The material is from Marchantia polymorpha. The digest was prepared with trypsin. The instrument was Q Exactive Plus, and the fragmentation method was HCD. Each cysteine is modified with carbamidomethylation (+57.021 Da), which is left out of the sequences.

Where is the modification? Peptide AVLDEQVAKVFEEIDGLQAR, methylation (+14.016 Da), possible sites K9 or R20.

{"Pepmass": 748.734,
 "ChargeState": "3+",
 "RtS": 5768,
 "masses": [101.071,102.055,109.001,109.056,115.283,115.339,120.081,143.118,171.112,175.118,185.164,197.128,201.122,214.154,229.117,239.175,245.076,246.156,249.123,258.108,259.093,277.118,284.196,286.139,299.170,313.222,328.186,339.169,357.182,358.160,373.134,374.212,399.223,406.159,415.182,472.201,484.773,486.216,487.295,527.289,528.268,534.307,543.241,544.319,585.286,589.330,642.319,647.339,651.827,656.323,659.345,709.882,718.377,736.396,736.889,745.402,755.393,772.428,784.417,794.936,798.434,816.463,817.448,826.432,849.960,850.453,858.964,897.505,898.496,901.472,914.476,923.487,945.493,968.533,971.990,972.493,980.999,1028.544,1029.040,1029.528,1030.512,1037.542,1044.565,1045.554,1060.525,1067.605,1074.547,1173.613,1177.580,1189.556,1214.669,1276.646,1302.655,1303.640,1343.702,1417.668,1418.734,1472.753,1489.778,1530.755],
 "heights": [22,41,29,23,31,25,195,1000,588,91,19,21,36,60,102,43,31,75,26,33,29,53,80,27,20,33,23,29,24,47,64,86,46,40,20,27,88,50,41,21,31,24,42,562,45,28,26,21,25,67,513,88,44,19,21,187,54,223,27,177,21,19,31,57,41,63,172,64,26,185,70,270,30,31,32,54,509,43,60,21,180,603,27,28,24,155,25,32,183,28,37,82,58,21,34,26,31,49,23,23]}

Localization to K9 is in line with y5 at 544.319, y6 at 659.345 and y7 at 772.428; localization to R20 is not. The residue carrying it is K9: AVLDEQVAK[Methyl]VFEEIDGLQAR.

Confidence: 90%
Fragment annotation:
m/z 143.12: a2
m/z 1037.54: y18²⁺
m/z 171.11: b2
m/z 544.32: y5
m/z 659.35: y6
m/z 981.00: y17²⁺
m/z 923.49: y16²⁺
m/z 772.43: y7
m/z 120.08: Imm-F
m/z 745.40: y13²⁺
m/z 901.47: y8
m/z 1177.58: y10
m/z 1030.51: y9
m/z 794.94: y14²⁺
m/z 858.96: y15²⁺
m/z 1067.61: b10
m/z 229.12: internal LD
m/z 175.12: y1
m/z 484.77: b9²⁺
m/z 709.88: y12²⁺
m/z 374.21: y3
m/z 1276.65: y11
m/z 284.20: b3
m/z 246.16: y2
m/z 914.48: y16-H2O²⁺
m/z 656.32: b6
m/z 373.13: internal DEQ
m/z 850.45: y15-NH3²⁺
m/z 1029.04: y18-H2O²⁺+i
m/z 214.15: internal AK[Methyl]
m/z 826.43: b8
m/z 755.39: b7
m/z 972.49: y17-NH3²⁺
m/z 277.12: internal FE
m/z 486.22: internal LDEQ
m/z 1472.75: b13
m/z 358.16: internal LDE
m/z 399.22: b4
m/z 1028.54: y18-H2O²⁺
m/z 102.06: Imm-E
m/z 849.96: y15-H2O²⁺
m/z 487.30: y4
m/z 406.16: internal FEE
m/z 1214.67: b11
m/z 201.12: internal LD-CO
m/z 313.22: internal VAK[Methyl]
m/z 258.11: internal EQ
m/z 971.99: y17-H2O²⁺
m/z 528.27: b5
m/z 245.08: internal DE
m/z 968.53: b9
m/z 259.09: internal EE
m/z 472.20: internal DEQV
m/z 784.42: b14-H2O²⁺
m/z 286.14: internal IDG
m/z 642.32: y6-NH3
m/z 249.12: internal FE-CO
m/z 534.31: b10²⁺
m/z 328.19: internal VLD
m/z 101.07: Imm-Q
m/z 527.29: y5-NH3
m/z 798.43: a8
m/z 736.89: b13²⁺
m/z 299.17: internal QVA
m/z 415.18: internal EIDG
m/z 736.40: y13-H2O²⁺